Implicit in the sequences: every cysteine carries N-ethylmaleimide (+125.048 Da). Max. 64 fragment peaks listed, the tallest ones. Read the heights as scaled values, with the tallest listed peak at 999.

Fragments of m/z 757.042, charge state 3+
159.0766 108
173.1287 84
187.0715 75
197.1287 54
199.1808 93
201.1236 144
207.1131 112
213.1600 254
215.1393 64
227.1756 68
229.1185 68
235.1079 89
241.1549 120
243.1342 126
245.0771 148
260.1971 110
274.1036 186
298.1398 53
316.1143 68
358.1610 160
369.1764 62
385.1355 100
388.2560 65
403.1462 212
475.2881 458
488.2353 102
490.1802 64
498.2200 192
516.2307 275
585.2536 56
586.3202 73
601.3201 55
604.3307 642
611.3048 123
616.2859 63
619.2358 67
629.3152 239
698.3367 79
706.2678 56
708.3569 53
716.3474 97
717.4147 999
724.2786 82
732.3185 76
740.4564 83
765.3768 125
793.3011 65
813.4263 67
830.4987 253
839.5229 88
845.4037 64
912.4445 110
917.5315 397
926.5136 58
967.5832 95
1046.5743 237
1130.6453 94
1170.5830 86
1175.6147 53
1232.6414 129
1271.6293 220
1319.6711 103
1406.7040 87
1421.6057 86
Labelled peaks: b2 159.0766; internal LS-28 173.1287; internal AD 187.0715; internal LL-28 199.1808; internal LS 201.1236; internal SF-28 207.1131; internal EL-28 215.1393; internal LL 227.1756; internal SF 235.1079; internal EL 243.1342; internal DE 245.0771; y2 260.1971; b3 274.1036; internal ADE 316.1143; internal DEL 358.1610; b4-18 385.1355; y3 388.2560; b4 403.1462; y4 475.2881; a5 488.2353; b5-18 498.2200; b5 516.2307; y5-18 586.3202; a6 601.3201; y5 604.3307; b6-18 611.3048; b6 629.3152; b7-18 698.3367; b7 716.3474; y6 717.4147; y7 830.4987; b8-18 845.4037; y8 917.5315; y9 1046.5743; y10 1175.6147; y11 1232.6414; y12 1319.6711; y13 1406.7040; b14-18 1421.6057
Call: SADELLSFSSGEESLLESQIK (high)
Calculated mass: 2268.1009 Da; Explained intensity: 75%; Cleavages seen: 18 of 20; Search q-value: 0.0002; From protein: T-complex protein 1 subunit theta (CCT8, Q7K3J0); Taxon: Drosophila melanogaster; Observed mass: 2268.104 Da

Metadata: The material is from Drosophila melanogaster. The study asks how the E3 ubiquitin ligase Hakai contributes to the m6A mRNA methyltransferase complex in Drosophila S2R+ cells. Proteome analyses compared Hakai-depleted cells with lacZ dsRNA control cells using SILAC forward and reverse label swaps, and label-free proteomes were acquired for control knockdowns. Conditions of this sample: strain: S2R+; material: cells; silac mix: Hakai knockdown (heavy) vs lacZ control knockdown (light), forward. Proteolytic enzyme: trypsin. The fragmentation method was HCD, and the measurements were made on Q Exactive Plus.